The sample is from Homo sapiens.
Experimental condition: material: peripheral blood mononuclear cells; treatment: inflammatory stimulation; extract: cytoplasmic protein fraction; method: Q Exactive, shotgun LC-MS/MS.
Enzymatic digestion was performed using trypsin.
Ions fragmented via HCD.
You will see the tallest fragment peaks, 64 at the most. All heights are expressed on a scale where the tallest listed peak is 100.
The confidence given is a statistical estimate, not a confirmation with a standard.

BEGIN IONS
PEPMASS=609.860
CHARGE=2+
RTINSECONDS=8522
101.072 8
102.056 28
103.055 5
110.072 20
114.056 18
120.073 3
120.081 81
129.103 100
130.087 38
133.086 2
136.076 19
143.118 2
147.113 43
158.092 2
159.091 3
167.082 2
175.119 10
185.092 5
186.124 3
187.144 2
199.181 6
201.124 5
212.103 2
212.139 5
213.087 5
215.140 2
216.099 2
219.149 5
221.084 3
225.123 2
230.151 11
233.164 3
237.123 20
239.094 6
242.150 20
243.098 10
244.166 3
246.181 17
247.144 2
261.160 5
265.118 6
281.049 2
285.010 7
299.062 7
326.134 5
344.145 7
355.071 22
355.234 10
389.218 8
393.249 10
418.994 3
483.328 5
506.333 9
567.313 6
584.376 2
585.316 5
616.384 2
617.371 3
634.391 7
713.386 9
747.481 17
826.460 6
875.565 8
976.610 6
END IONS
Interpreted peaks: 147.113 y1 +K; 246.181 y2 +V; 393.249 y3 +F; 506.333 y4 +L; 634.391 y5 +Q; 747.481 y6 +L; 875.565 y7 +K; 976.610 y8 +T; 114.056 b1 +(+42.01)-A; 243.098 b2 +E; 344.145 b3 +T; 585.316 b5 +KL; 713.386 b6 +Q; 826.460 b7 +L; 129.103 y1-H2O; 130.087 y1-NH3; 617.371 y5-NH3; 326.134 b3-H2O; 567.313 b5-H2O; 212.139 int(TK-H2O); 219.149 int(FV-CO); 230.151 int(TK); 233.164 int(LF-CO); 242.150 int(LQ); 247.144 int(FV); 261.160 int(LF); 355.234 int(LQL); 389.218 int(QLF); 483.328 int(KLQL); 101.072 imm. Q; 102.056 imm. E; 120.081 imm. F
Ranking: {"(+42.01)-AETKLQLFVK": "firm, 99%"}
Mods: acetylation on the N-terminus
Chemical formula: C57H95N13O16
Monoisotopic mass: 1217.7020 Da
Cleavages seen: 9 of 9
Neutral mass: 1217.705 Da